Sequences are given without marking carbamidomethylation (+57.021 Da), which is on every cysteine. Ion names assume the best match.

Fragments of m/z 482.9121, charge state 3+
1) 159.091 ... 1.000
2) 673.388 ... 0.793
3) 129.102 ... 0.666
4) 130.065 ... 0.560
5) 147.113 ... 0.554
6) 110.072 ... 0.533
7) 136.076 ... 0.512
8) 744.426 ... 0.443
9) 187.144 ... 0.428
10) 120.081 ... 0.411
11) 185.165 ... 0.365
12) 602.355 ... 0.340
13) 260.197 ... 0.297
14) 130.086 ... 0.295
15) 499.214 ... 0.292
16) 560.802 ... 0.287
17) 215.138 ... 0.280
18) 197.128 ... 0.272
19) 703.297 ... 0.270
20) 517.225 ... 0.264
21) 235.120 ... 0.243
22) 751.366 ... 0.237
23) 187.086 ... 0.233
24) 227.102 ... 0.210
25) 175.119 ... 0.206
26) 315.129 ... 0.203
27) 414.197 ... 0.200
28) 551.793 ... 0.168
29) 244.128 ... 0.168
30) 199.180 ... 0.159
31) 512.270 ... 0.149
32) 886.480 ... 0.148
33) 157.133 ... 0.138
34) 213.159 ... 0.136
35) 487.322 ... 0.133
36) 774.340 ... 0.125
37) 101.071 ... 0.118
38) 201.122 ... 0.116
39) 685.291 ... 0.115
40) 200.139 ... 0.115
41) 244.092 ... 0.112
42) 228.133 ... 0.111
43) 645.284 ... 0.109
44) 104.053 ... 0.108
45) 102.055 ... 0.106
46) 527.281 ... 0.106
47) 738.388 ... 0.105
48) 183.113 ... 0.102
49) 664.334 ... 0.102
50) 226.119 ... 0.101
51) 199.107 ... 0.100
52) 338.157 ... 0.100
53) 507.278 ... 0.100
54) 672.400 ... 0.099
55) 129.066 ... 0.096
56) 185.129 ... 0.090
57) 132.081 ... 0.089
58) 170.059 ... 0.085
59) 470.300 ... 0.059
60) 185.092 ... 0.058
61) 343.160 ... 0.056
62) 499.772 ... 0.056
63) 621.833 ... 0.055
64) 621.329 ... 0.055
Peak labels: 159.09 W immonium, 673.39 y6, 129.10 y1-18, 147.11 y1, 744.43 y7, 602.36 y5, 260.20 y2, 130.09 y1-17, 499.21 b5-18, 703.30 b6, 517.23 b5, 227.10 b2-17, 315.13 int(ADQ), 414.20 int(ADQV), 244.13 b2, 487.32 y4, 774.34 b7, 101.07 Q immonium, 685.29 b6-18, 226.12 b2-18, 507.28 y9-18(2+), 470.30 y4-17, 343.16 int(DQV)
Peptide: KDDGTWAADQVIK
ID confidence: 99%
Modified residues: none
Monoisotopic mass: 1445.7151 Da
Intensity explained: 47%
Cleavages seen: 8 of 12
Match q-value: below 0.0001

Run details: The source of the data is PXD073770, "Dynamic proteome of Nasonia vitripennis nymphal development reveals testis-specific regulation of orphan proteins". Species: Nasonia vitripennis. The proteins had been digested by trypsin. The mass spectrometer was Q Exactive HF.